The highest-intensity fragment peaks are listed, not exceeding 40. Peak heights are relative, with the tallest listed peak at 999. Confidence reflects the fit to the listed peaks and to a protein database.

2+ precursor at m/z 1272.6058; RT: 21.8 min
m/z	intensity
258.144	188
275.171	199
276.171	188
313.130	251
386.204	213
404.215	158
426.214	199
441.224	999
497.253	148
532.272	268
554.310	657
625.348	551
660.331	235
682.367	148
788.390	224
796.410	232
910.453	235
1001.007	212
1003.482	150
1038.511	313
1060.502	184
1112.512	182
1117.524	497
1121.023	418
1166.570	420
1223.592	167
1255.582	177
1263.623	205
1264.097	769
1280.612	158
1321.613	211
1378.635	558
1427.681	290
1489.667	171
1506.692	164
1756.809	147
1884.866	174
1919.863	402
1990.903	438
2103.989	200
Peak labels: y2-NH3 = 258.144, y2 = 275.171, a2 = 276.171, y3-H2O = 386.204, y3 = 404.215, b3 = 441.224, y4 = 532.272, b4 = 554.310, b5 = 625.348, y5 = 660.331, b6 = 682.367, y6 = 788.390, b7 = 796.410, b8 = 910.453, y8 = 1003.482, b9 = 1038.511, y9 = 1060.502, y21-NH3++ = 1112.512, y10 = 1117.524, y21++ = 1121.023, b10 = 1166.570, b11 = 1223.592, precursor-NH3++ = 1264.097, b12 = 1280.612, y12 = 1321.613, y13 = 1378.635, b13 = 1427.681, y14-NH3 = 1489.667, y14 = 1506.692, b17 = 1756.809, b18 = 1884.866, y18 = 1919.863, y19 = 1990.903, y20 = 2103.989
Candidates:
1. [Carbamidomethyl]-VFHLAGNNQQGGFGGSQQQQEQK (70%)
Measured neutral mass: 2543.197 Da

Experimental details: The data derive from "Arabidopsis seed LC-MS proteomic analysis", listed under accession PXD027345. The analysed material came from Arabidopsis thaliana. Recorded for this sample: strain: Columbia-0; material: germinating seeds; genotype: wild type; extract: total protein, chloroform/methanol precipitation, tryptic digest. Digestion enzyme: trypsin. Mass spectrometer Q Exactive HF, fragmentation HCD.